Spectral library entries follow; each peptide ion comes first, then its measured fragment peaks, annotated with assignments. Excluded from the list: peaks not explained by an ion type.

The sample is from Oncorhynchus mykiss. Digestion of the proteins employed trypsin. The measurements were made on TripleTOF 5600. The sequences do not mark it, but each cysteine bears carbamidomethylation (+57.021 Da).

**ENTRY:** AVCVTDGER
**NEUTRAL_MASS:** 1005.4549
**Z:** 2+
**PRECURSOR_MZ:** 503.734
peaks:
331.142,79 b3+
361.180,112 y3+
430.202,63 b4+
577.260,673 y5+
676.331,380 y6+
819.334,32 y7-NH3+
836.352,1000 y7+
END
Chance of being right: 95%

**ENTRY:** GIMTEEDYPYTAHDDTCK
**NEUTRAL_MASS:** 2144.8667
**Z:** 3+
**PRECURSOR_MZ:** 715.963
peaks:
205.099,77 internal MT-CO
233.094,101 internal MT
234.092,35 internal TC-CO
262.083,40 internal TC
302.153,36 b3+
307.148,65 y2+
368.119,65 internal HDD
374.118,83 internal EED
385.187,41 b4-H2O+
408.189,90 y3+
491.179,89 internal MTEE
523.224,59 y4+
570.262,76 internal PYTAH
620.242,36 y5-H2O+
685.788,106 y11++
757.286,41 y6-H2O+
775.297,307 y6+
807.817,70 y13++
828.336,41 y7-H2O+
846.336,185 y7+
863.327,70 y14-H2O++
921.365,41 b8-H2O+
922.858,153 y15++
947.385,195 y8+
1110.453,142 y9+
1189.476,118 y10-H2O+
1207.495,1000 y10+
1370.568,136 y11+
1485.590,77 y12+
1743.674,95 y14+
1975.748,91 y16+
END
Chance of being right: 99%

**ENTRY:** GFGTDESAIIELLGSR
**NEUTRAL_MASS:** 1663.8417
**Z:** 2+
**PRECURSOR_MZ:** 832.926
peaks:
205.095,113 b2+
243.134,93 internal IE
262.122,164 b3+
319.174,196 y3+
345.162,57 b4-H2O+
356.218,103 internal IIE
363.164,69 b4+
460.180,96 b5-H2O+
478.197,57 b5+
545.340,370 y5+
656.385,81 y6-H2O+
674.385,485 y6+
747.301,69 b8-H2O+
765.308,69 b8+
787.468,869 y7+
860.387,69 b9-H2O+
900.547,729 y8+
971.583,699 y9+
973.463,44 b10-H2O+
991.481,45 b10+
1040.603,45 y10-H2O+
1058.622,1000 y10+
1169.668,57 y11-H2O+
1170.627,57 y11-NH3+
1187.657,334 y11+
1284.674,35 y12-H2O+
1302.681,502 y12+
1403.689,57 b14+
1460.750,282 y14+
END
Chance of being right: 99%

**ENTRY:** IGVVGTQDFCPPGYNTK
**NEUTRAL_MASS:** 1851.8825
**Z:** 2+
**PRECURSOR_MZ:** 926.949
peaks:
244.093,40 internal QD
252.136,39 internal PPG
270.184,199 b3+
313.187,39 internal GVVG
341.256,79 a4+
369.249,39 b4+
386.202,39 internal VGTQ
402.161,40 internal GTQD
679.329,59 y6+
758.370,92 y7-H2O+
776.395,1000 y7+
917.471,39 b9+
936.419,120 y8+
1198.517,46 y10+
1309.566,59 y11-NH3+
1326.586,39 y11+
1427.598,39 y12+
1484.662,177 y13+
END
Chance of being right: 99%

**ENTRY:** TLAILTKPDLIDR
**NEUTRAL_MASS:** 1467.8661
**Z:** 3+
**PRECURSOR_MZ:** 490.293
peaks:
215.139,427 b2+
286.177,216 b3+
399.264,188 b4+
516.313,189 y4+
535.818,124 y9++
627.865,469 y11++
728.393,1000 y6+
856.505,184 y7+
1070.611,248 y9+
1183.702,404 y10+
END
Chance of being right: 99%